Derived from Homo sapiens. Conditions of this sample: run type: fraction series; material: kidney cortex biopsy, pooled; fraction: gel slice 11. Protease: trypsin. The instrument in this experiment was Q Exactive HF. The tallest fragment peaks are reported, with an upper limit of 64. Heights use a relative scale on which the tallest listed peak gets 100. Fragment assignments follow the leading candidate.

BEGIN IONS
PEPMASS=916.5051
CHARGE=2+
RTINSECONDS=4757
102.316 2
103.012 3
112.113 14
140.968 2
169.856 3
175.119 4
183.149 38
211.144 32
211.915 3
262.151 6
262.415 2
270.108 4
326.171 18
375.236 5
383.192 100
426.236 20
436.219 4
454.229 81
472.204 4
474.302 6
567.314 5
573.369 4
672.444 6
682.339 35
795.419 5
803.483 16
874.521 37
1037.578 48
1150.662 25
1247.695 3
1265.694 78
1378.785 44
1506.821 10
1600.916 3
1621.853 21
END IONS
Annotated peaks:
112.113: a1
175.119: y1
183.149: a2
211.144: b2
262.151: y2
326.171: b3
375.236: y3
383.192: b4
426.236: a5
436.219: b5-18
454.229: b5
474.302: y4
567.314: b6
573.369: y5
672.444: y6
682.339: b7
795.419: b8
803.483: y7
874.521: y8
1037.578: y9
1150.662: y10
1247.695: y11-18
1265.694: y11
1378.785: y12
1506.821: y14
1621.853: y15
Possible peptides: {"[Delta:H(2)C(2)]-LADGAIDLYAMVVVLSR": 0.85}
Calculated mass: 1830.9914 Da; Intensity explained: 96%; Cleavages seen: 15 of 16; Protein match: Very long-chain specific acyl-CoA dehydrogenase, mitochondrial (ACADVL, P49748); Organism: Homo sapiens; Observed mass: 1830.996 Da